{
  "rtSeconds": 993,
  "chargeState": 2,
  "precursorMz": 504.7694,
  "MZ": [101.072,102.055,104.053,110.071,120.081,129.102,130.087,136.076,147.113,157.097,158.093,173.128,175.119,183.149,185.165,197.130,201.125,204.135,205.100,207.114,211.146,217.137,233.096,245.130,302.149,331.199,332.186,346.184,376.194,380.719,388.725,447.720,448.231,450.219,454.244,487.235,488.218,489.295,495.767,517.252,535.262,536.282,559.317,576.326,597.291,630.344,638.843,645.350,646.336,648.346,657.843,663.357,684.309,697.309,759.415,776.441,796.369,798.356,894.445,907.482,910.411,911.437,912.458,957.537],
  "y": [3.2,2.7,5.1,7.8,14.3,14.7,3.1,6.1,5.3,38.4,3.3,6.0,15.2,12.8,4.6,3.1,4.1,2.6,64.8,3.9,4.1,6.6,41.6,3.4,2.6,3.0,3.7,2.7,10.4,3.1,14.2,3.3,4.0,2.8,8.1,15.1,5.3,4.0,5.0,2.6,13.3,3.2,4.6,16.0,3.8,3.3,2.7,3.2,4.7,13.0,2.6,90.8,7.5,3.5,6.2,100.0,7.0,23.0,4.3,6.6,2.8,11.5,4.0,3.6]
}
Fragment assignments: 147.11 = y1 | 489.30 = y3 | 576.33 = y4 | 663.36 = y5 | 332.19 = y5++ | 776.44 = y6 | 388.73 = y6++ | 907.48 = y7 | 454.24 = y7++ | 233.10 = b2 | 346.18 = b3 | 129.10 = y1-H2O | 130.09 = y1-NH3 | 645.35 = y5-H2O | 646.34 = y5-NH3 | 759.42 = y6-NH3 | 205.10 = a2 | 495.77 = precursor-H2O++ | 173.13 = int(IS-CO) | 201.13 = int(IS) | 517.25 = int(SSWR) | 104.05 = immonium M
Putative peptide: TMISSWRK
Confidence: very strong
Mods: none
Elemental formula: C44H73N13O12S
Precursor error: +2.0 ppm
Bonds covered: 6 of 7
Protein: Sialate O-acetylesterase domain-containing protein (Amuc_0454, B2UNI0)
Position in protein: 312-319
Precursor neutral mass: 1007.524 Da
Order not fixed by the main ion series: W6-R7

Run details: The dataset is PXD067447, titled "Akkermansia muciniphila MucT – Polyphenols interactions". The sample was sourced from Akkermansia muciniphila ATCC BAA-835. Experimental condition: strain: MucT (ATCC BAA-835); material: cells; medium: basal medium; treatment: vehicle control; time: 12 h. Digestion: trypsin. Mass spectrometer: Orbitrap Exploris 480. Fragmentation method: HCD.